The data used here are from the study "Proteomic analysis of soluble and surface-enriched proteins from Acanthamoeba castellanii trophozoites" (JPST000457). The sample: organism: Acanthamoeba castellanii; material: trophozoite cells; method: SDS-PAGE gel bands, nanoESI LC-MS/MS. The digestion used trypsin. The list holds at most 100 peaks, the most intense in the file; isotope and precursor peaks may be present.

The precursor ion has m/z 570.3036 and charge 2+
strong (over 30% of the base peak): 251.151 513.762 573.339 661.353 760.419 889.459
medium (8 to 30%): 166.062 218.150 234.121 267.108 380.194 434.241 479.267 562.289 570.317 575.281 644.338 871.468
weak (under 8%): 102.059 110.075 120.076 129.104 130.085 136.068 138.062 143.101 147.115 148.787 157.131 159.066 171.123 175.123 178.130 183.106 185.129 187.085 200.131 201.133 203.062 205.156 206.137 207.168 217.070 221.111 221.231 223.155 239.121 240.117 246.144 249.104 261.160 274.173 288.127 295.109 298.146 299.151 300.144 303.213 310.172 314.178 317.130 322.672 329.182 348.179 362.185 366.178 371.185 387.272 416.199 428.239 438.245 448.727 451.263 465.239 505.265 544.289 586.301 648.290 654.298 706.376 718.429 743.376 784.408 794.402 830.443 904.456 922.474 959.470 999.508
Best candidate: unidentified